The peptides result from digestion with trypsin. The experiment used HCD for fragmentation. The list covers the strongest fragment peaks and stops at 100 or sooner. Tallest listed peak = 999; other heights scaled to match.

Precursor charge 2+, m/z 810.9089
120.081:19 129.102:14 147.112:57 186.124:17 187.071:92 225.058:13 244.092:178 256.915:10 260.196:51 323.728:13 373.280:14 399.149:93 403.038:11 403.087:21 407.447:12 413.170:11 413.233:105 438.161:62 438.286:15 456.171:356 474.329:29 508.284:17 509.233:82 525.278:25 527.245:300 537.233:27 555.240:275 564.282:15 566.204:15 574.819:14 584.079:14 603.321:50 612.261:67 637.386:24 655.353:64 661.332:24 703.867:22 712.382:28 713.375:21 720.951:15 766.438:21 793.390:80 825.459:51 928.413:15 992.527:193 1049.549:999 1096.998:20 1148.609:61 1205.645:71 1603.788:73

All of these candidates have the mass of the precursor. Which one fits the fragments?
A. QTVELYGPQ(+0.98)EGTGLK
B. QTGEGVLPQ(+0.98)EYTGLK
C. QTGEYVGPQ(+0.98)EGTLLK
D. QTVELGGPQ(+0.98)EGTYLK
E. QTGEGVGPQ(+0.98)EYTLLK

E. For the b and y ions, the match counts are 2 for A, 8 for B, 6 for C, 2 for D and 13 for E.

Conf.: almost certain, 99%
Annotated peaks: 129.102 -> y1-18, 147.112 -> y1, 187.071 -> internal GE, 244.092 -> internal GEG, 260.196 -> y2, 373.280 -> y3, 399.149 -> b4-17, 456.171 -> b5-17, 474.329 -> y4, 525.278 -> y9^2+, 555.240 -> b6-17, 574.819 -> y10^2+, 603.321 -> y11^2+, 612.261 -> b7-17, 637.386 -> y5, 766.438 -> y6, 992.527 -> y8, 1049.549 -> y9, 1148.609 -> y10, 1205.645 -> y11